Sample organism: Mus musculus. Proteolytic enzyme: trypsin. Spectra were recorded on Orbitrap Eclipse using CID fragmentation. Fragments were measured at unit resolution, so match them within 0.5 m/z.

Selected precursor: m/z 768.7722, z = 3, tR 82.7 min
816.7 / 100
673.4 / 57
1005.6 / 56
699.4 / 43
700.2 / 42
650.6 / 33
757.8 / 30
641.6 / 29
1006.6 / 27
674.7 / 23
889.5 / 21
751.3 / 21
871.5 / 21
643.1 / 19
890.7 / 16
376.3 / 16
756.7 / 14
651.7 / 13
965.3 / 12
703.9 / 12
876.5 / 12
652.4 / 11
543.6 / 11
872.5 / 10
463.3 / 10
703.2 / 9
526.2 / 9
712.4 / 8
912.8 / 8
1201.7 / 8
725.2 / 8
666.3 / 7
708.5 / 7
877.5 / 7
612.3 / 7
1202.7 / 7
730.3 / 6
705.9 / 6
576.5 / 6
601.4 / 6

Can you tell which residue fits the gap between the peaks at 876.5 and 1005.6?
The gap comes to 129.1. The residue that fits is glutamate (E), residue mass 129.0.

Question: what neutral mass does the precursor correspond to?
It is 2303.295 Da, since (m/z − 1.00728) × 3 gives that value.

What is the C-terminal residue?
Lysine, i.e. K.

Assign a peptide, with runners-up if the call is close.
[TMT6plex]-FASDLIEPVTLDTPLSK[TMT6plex] (near certain)

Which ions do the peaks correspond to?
{"b13++": 816.7, "y4": 673.4, "b7": 1005.6, "b11-H2O++": 699.4, "y10++": 650.6, "y10-H2O++": 641.6, "b7 iso1": 1006.6, "y6": 889.5, "y6-H2O": 871.5, "b10-H2O++": 643.1, "y1": 376.3, "b16++": 965.3, "b6": 876.5, "y2": 463.3, "b9": 1201.7, "b11++": 708.5, "b6 iso1": 877.5, "y11-H2O++": 705.9, "y3": 576.5, "b9++": 601.4}